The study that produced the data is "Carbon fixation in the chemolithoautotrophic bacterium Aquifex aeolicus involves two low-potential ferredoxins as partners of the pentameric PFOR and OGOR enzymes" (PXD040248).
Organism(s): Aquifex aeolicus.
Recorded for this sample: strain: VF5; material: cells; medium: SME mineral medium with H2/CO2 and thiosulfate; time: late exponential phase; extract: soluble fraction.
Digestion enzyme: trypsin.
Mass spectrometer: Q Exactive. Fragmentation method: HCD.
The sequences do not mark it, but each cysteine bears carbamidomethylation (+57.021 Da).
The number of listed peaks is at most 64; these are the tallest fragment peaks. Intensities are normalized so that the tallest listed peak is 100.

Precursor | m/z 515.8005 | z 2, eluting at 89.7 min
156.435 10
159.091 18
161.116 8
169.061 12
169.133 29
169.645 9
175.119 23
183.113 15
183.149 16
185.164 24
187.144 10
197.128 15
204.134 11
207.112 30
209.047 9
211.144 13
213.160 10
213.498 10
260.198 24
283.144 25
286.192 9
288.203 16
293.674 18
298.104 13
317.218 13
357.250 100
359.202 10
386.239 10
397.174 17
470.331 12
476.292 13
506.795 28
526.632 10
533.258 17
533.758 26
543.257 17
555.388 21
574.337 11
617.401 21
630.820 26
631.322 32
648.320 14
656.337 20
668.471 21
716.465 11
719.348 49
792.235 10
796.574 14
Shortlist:
- QGEVFIPLK: 99%
Modifications: none; Chemical formula: C49H79N11O13; Calculated mass: 1029.5859 Da; Error: +0.5 ppm; Intensity explained: 31%; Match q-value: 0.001; Precursor neutral mass: 1029.586 Da
Fragment annotation: b2-NH3 169.061, y2 260.198, b3-NH3 298.104, y3 357.250, b4-NH3 397.174, y4 470.331, prec-H2O^2 506.795, b5-H2O 543.257, y5 617.401, b6-H2O 656.337, y6 716.465